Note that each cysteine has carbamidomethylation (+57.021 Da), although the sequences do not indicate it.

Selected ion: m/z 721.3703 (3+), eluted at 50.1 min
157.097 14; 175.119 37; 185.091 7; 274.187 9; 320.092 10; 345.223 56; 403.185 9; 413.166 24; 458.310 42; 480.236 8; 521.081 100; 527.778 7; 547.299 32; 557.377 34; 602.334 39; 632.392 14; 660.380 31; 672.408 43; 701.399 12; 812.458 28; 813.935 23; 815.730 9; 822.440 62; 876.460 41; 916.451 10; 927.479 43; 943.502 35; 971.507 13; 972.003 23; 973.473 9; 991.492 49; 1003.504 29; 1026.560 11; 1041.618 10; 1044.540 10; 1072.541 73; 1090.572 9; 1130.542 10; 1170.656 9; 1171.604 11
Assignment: GVSFRIPGEEVDGM[Oxidation]DVIAVR - 99%
Mass error: +2.5 ppm; Matched intensity: 64%; Cleavages seen: 13 of 19; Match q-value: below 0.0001; Protein match: Pyruvate dehydrogenase E1 component subunit alpha (pdhA, A0A0H3C8U6); Position in protein: 215-234; Measured neutral mass: 2161.089 Da
Fragment matches: b2 (157.097) | y1 (175.119) | y2 (274.187) | int DGM[Oxidation] (320.092) | y3 (345.223) | int PGEE (413.166) | y4 (458.310) | b5 (547.299) | y5 (557.377) | a6 (632.392) | b6 (660.380) | y6 (672.408) | y8-CH4SO (812.458) | y8 (876.460) | b9 (943.502) | y18-CH4SO++ (971.507) | y18-CH4SO++ isotope (972.003) | y9-H2O (973.473) | y9 (991.492) | y18++ (1003.504) | y10-CH4SO (1026.560) | b10 (1072.541) | b11 (1171.604)

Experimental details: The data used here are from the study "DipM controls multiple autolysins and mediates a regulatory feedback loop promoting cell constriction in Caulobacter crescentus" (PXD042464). Sample from Caulobacter vibrioides. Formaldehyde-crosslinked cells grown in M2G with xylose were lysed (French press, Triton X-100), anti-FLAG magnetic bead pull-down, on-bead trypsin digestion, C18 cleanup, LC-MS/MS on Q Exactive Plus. Experimental condition: strain: NA1000 derivative; material: cells; extract: anti-FLAG co-immunoprecipitation after formaldehyde crosslinking. Protein cleavage by trypsin. Precursors were fragmented using HCD; instrument: Q Exactive Plus.